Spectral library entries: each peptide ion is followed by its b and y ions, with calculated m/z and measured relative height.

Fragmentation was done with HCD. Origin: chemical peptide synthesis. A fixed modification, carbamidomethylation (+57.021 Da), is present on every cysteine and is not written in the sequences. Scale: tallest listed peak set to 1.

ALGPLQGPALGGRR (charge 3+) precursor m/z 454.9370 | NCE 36
(175.1190,0.250) (y1+);
(185.1284,0.200) (b2+);
(223.1351,0.010) (y4++);
(242.1499,0.070) (b3+);
(279.6772,0.020) (y5++);
(339.2027,0.090) (b4+);
(363.7221,0.180) (y7++);
(388.2415,0.010) (y3+);
(392.2328,0.700) (y8++);
(445.2630,0.110) (y4+);
(456.2621,0.610) (y9++);
(512.8041,0.570) (y10++);
(558.3470,0.060) (y5+);
(561.3306,0.280) (y11++);
(589.8412,1.000) (y12++);
(629.3842,0.030) (y6+);
(646.3833,0.050) (y13++);
(726.4370,0.080) (y7+);
(783.4584,0.160) (y8+);
(911.5170,0.050) (y9+);
(1024.6011,0.020) (y10+)

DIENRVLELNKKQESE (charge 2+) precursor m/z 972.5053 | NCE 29
(148.0604,0.056) (y1+);
(229.1183,0.056) (b2+);
(235.0925,0.111) (y2+);
(492.1936,0.222) (y4+);
(620.2886,0.611) (y5+);
(628.3049,0.667) (b5+);
(726.9121,0.444) (b12++);
(748.3835,0.278) (y6+);
(790.9414,0.889) (b13++);
(793.9285,0.222) (y13++);
(840.4574,0.333) (b7+);
(855.4626,1.000) (b14++);
(858.4498,0.111) (y14++);
(862.4265,0.167) (y7+);
(898.9787,0.444) (b15++);
(914.9918,0.444) (y15++);
(969.5000,0.500) (b8+);
(975.5106,0.167) (y8+);
(1082.5841,0.333) (b9+);
(1104.5531,0.056) (y9+);
(1196.6270,0.222) (b10+);
(1324.7219,0.389) (b11+);
(1452.8169,0.167) (b12+)

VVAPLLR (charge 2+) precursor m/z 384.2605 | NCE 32
(175.1190,0.160) (y1+);
(199.1441,0.290) (b2+);
(249.6736,0.240) (y4++);
(270.1812,0.020) (b3+);
(285.1921,0.010) (y5++);
(288.2030,0.050) (y2+);
(401.2871,0.100) (y3+);
(498.3398,0.480) (y4+);
(569.3770,1.000) (y5+);
(668.4454,0.230) (y6+)

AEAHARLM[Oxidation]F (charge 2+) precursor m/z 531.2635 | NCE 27
(166.0863,0.140) (y1+);
(201.0870,0.320) (b2+);
(272.1241,0.070) (b3+);
(313.1216,0.050) (y2+);
(375.2063,0.060) (b7++);
(395.7051,0.700) (y6++);
(409.1830,0.180) (b4+);
(426.2057,0.030) (y3+);
(431.2236,1.000) (y7++);
(448.7240,0.450) (b8++);
(480.2201,0.080) (b5+);
(495.7449,0.170) (y8++);
(582.3068,0.160) (y4+);
(636.3212,0.090) (b6+);
(653.3439,0.590) (y5+);
(749.4053,0.070) (b7+);
(790.4028,0.320) (y6+);
(861.4399,0.360) (y7+);
(896.4407,0.020) (b8+)

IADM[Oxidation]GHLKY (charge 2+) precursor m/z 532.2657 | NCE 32
(182.0812,0.560) (y1+);
(185.1284,0.560) (b2+);
(300.1554,0.200) (b3+);
(309.1739,0.010) (y5++);
(310.1761,0.490) (y2+);
(382.6916,0.140) (y6++);
(423.2602,0.150) (y3+);
(440.2051,0.220) (y7++);
(441.7287,0.110) (b8++);
(447.1908,0.020) (b4+);
(475.7237,0.450) (y8++);
(560.3191,0.100) (y4+);
(617.3406,0.220) (y5+);
(641.2712,0.560) (b6+);
(754.3552,0.180) (b7+);
(764.3760,0.300) (y6+);
(879.4029,0.750) (y7+);
(950.4400,1.000) (y8+)

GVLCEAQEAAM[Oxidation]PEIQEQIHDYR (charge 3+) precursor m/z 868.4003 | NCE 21
(157.0972,0.067) (b2+);
(270.1812,0.200) (b3+);
(338.1823,0.133) (y2+);
(430.2119,0.067) (b4+);
(559.2545,0.133) (b5+);
(630.2916,0.200) (b6+);
(703.3522,0.067) (y5+);
(714.3493,0.533) (y11++);
(758.3502,0.133) (b7+);
(787.8670,0.200) (y12++);
(823.3856,0.467) (y13++);
(858.9041,1.000) (y14++);
(887.3928,0.133) (b8+);
(923.4254,0.467) (y15++);
(958.4299,0.067) (b9+);
(987.4547,0.467) (y16++);
(1022.9733,0.600) (y17++);
(1029.4669,0.067) (b10+);
(1087.4946,0.467) (y18++);
(1167.5099,0.400) (y19++);
(1176.5023,0.133) (b11+)